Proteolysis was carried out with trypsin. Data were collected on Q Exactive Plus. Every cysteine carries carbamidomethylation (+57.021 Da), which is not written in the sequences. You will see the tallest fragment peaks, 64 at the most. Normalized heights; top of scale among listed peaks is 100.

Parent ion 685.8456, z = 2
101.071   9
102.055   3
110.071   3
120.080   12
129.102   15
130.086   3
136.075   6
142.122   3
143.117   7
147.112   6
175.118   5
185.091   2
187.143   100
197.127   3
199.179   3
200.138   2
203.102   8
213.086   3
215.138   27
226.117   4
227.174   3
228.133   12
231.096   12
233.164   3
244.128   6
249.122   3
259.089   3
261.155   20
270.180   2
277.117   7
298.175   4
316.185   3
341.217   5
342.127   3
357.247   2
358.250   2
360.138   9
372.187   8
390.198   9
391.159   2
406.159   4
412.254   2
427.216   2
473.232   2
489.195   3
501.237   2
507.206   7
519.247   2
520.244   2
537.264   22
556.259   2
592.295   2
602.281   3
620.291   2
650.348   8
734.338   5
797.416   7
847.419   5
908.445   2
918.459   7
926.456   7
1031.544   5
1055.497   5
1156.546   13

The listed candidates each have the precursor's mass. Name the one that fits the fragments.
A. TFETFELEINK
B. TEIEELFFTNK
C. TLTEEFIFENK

C, which is TLTEEFIFENK. The matched b and y ions number 3 for A, 4 for B and 11 for C.

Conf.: 0.99
What each peak is:
- 102.055: imm E
- 120.080: imm F
- 129.102: y1-H2O
- 130.086: y1-NH3
- 147.112: y1
- 187.143: a2
- 197.127: b2-H2O
- 203.102: int(TE-CO)
- 213.086: int(TE-H2O)
- 215.138: b2
- 231.096: int(TE)
- 244.128: y2-NH3
- 249.122: int(EF-CO)
- 259.089: int(EE)
- 261.155: y2
- 277.117: int(EF)
- 298.175: b3-H2O
- 316.185: b3
- 342.127: int(TEE-H2O)
- 360.138: int(TEE)
- 372.187: y3-H2O
- 390.198: y3
- 391.159: int(FEN)
- 406.159: int(EEF)
- 427.216: b4-H2O
- 507.206: int(TEEF)
- 537.264: y4
- 556.259: b5-H2O
- 650.348: y5
- 797.416: y6
- 908.445: y7-H2O
- 926.456: y7
- 1055.497: y8
- 1156.546: y9
Likely co-fragmented peptide: INILAIAQGSSER, charge 2, m/z 686.38; its peaks: y1 175.118, b2 228.133, b3 341.217, y7 734.338, y8 847.419, y9 918.459, y10 1031.544